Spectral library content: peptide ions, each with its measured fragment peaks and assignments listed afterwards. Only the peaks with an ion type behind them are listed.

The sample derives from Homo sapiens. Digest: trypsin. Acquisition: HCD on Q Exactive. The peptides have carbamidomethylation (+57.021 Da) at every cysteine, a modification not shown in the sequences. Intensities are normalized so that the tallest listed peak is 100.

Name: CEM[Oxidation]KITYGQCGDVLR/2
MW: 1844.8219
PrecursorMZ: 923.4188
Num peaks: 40
133.043 2 a(1)
175.119 14 y(1)
262.085 6 a(2)
276.137 16 int M[Oxidation]K
288.203 3 y(2)
290.080 23 b(2)
373.117 13 b(3)-CH4SO
387.271 18 y(3)
389.221 2 int M[Oxidation]KI
419.105 2 b(3)-H2O
437.115 20 b(3)
501.212 11 b(4)-CH4SO
547.199 3 b(4)-H2O
559.319 5 y(5)
565.210 13 b(4)
614.296 16 b(5)-CH4SO
650.298 5 a(5)
660.283 5 b(5)-H2O
661.268 5 b(5)-NH3
678.293 16 b(5)
705.363 6 y(12) 2+
715.343 6 b(6)-CH4SO
719.350 9 y(6)
746.881 8 y(13)-CH4SO 2+
761.326 2 b(6)-H2O
778.879 7 y(13) 2+
779.340 4 b(6)
847.408 5 y(7)
878.405 4 b(7)-CH4SO
904.429 45 y(8)
914.406 5 p-H2O 2+
914.906 7 p-NH3 2+
942.403 3 b(7)
1067.491 36 y(9)
1150.530 2 y(10)-H2O
1151.519 3 y(10)-NH3
1168.539 100 y(10)
1281.624 43 y(11)
1409.719 12 y(12)
1492.755 3 y(13)-CH4SO
Match probability: 0.99

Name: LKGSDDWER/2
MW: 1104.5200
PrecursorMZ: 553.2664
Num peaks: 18
112.087 2 R-NH3 immonium
129.113 1 R immonium
158.092 5 y(1)-NH3
175.119 25 y(1)
225.159 3 b(2)-NH3
242.186 6 b(2)
473.213 1 y(3)-NH3
487.719 1 y(8)-H2O 2+
488.211 5 y(8)-NH3 2+
490.240 14 y(3)
496.724 25 y(8) 2+
605.267 8 y(4)
720.292 4 y(5)
807.325 8 y(6)
846.335 4 y(7)-H2O
847.323 3 y(7)-NH3
864.345 100 y(7)
992.439 5 y(8)
Match probability: 0.99

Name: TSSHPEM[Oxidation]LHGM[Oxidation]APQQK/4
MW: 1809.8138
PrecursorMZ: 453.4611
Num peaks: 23
101.071 20 Q immonium
110.071 100 H immonium
129.102 55 y(1)-H2O
130.086 22 y(1)-NH3
147.113 28 y(1)
161.092 24 a(2)
171.076 7 b(2)-H2O
257.160 12 y(2)-H2O
258.144 19 y(2)-NH3
275.171 8 y(2)
294.119 14 int SSH-H2O
312.130 19 int SSH
354.176 9 int PQQ
374.137 11 int PEM[Oxidation]
500.282 28 y(4)
570.595 13 y(15) 3+
571.319 9 y(5)
624.280 7 int PEM[Oxidation]LH
667.828 47 y(12)-CH4SO 2+
699.828 27 y(12) 2+
711.378 18 y(7)-CH4SO
775.375 15 y(7)
912.434 10 y(8)
Match probability: 0.99

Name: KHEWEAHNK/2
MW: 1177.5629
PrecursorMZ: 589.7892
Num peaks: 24
101.108 9 a(1)
110.071 59 H immonium
129.102 88 y(1)-H2O
147.112 9 y(1)
239.115 8 int HE-CO
249.099 8 int HE-H2O
249.135 9 b(2)-NH3
252.108 9 int HN
261.155 47 y(2)
266.161 30 b(2)
267.108 33 int HE
377.192 10 b(3)-H2O
469.251 11 y(4)
517.231 10 y(8)-NH3 2+
525.740 100 y(8) 2+
580.782 9 p-H2O 2+
598.295 11 y(5)
784.371 34 y(6)
895.405 17 y(7)-H2O
896.382 8 y(7)-NH3
913.414 68 y(7)
918.418 30 b(7)
1033.448 10 y(8)-NH3
1050.464 41 y(8)
Match probability: 0.99

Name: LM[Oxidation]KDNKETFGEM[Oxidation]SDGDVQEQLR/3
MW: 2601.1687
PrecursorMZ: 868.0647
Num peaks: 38
175.119 34 y(1)
197.128 17 b(2)-CH4SO
228.134 16 int VQ
261.127 25 b(2)
288.203 12 y(2)
334.106 8 int GEM[Oxidation]
416.261 24 y(3)
504.247 11 b(4)
545.303 36 y(4)
618.291 8 b(5)
647.294 8 y(11) 2+
655.304 14 b(11) 2+
673.361 68 y(5)
728.825 11 b(12) 2+
772.429 67 y(6)
829.850 13 b(14) 2+
846.728 42 p-CH4SO 3+
862.056 12 p-H2O 3+
887.457 28 y(7)
915.880 9 b(16) 2+
916.377 11 b(16) 2+ isotope
944.478 100 y(8)
976.479 8 b(8)
1049.967 11 y(18) 2+
1059.505 68 y(9)
1107.480 14 y(19) 2+
1123.543 14 b(9)
1128.523 12 y(10)-H2O
1139.530 25 y(20)-CH4SO 2+
1146.537 98 y(10)
1162.520 10 y(20)-H2O 2+
1171.530 37 y(20) 2+
1229.576 18 y(11)-CH4SO
1245.613 9 b(11)-CH4SO
1293.574 19 y(11)
1309.605 12 b(11)
1415.639 14 y(13)-CH4SO
1479.638 15 y(13)
Match probability: 0.99